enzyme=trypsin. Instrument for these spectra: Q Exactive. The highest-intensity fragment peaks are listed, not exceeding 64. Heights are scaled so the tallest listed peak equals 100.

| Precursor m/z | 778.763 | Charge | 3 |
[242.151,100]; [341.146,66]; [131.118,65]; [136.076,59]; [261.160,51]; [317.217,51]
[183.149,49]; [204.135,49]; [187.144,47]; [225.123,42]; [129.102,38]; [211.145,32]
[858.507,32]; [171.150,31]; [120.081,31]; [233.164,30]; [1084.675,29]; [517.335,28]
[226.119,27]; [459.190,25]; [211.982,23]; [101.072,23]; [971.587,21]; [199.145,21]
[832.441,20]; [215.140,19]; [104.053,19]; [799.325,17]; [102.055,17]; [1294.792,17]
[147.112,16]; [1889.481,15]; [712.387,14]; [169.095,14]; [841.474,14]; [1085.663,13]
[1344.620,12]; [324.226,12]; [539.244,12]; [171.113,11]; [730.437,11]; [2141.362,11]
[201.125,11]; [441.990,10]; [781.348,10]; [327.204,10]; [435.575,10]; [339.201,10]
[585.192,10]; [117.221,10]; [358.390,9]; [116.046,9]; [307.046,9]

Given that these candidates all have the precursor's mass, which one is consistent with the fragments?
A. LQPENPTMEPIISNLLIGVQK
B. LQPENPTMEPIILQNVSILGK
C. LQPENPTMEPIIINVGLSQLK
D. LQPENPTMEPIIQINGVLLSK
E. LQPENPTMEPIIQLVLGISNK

The answer is B. The b and y ion matches total 6 for A, 11 for B, 7 for C, 7 for D and 8 for E.

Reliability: 0.99
Fragment annotation:
101.072 → immonium Q
102.055 → immonium E
104.053 → immonium M
129.102 → y1-H2O
147.112 → y1
204.135 → y2
225.123 → b2-NH3
242.151 → b2
317.217 → y3
324.226 → internal PII
339.201 → b3
341.146 → internal PEN
459.190 → internal PTME
517.335 → y5
539.244 → internal PENPT
730.437 → y7
841.474 → y8-NH3
858.507 → y8
971.587 → y9
1084.675 → y10
1294.792 → y12